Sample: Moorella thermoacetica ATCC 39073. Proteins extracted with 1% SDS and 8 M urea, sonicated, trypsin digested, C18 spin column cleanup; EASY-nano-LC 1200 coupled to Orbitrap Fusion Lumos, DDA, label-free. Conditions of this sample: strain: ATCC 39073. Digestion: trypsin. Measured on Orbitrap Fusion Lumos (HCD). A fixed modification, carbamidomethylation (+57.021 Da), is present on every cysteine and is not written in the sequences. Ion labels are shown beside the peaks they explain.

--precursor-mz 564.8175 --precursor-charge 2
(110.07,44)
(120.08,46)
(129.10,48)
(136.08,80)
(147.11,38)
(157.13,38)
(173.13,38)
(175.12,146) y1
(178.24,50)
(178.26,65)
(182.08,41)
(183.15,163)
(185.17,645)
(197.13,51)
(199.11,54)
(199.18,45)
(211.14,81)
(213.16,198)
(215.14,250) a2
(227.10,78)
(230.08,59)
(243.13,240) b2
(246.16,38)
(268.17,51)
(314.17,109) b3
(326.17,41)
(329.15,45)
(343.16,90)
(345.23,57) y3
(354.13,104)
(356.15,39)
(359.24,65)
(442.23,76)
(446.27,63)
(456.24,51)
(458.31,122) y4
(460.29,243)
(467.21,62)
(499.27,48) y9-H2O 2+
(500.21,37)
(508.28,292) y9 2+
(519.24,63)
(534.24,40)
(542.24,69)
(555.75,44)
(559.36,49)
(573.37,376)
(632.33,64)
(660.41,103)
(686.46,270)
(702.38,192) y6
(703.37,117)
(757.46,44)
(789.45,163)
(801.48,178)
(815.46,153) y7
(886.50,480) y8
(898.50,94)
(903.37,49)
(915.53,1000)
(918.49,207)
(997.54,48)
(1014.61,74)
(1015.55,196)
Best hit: LEALEDLGIR (prob. 99%)
Mods: none | Chemical formula: C49H85N13O17 | Monoisotopic mass: 1127.6186 Da | Mass error: +1.6 ppm | Share of listed intensity explained: 25%
Probable co-eluting peptide: LVNDLLTLAR/2 at m/z 564.34, with 213.16 is b2, 246.16 is y2, 359.24 is y3, 442.23 is b4, 460.29 is y4, 573.37 is y5, 686.46 is y6, 801.48 is y7, 915.53 is y8